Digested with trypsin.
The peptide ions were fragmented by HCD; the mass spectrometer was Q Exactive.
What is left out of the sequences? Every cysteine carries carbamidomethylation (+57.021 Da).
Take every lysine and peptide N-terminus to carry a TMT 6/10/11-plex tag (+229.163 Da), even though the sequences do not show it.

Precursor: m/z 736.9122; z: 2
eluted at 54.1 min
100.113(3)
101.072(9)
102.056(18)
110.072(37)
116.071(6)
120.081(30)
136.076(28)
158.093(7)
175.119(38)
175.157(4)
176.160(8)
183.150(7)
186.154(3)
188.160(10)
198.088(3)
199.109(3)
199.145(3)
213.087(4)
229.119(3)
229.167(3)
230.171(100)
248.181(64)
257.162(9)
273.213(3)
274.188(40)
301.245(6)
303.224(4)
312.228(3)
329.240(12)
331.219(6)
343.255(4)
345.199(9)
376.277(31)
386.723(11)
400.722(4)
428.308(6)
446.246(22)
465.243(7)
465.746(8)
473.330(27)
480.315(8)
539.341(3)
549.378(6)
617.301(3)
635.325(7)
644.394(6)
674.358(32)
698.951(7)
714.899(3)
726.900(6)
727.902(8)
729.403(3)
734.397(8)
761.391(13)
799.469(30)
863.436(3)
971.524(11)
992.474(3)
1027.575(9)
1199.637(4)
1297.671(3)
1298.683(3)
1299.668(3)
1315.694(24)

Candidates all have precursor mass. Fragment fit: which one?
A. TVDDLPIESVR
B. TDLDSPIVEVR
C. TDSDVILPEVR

TDLDSPIVEVR, candidate B.

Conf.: very high, 99%
Peak identities:
230.171,tag ion
274.188,y_2
175.119,y_1
674.358,b_4
799.469,y_7
446.246,b_2
102.056,E immonium
761.391,b_5
971.524,b_7
257.162,y_2-NH3
1027.575,y_9
727.902,p-H2O^2
158.093,y_1-NH3
331.219,b_1
303.224,a_1
1199.637,b_9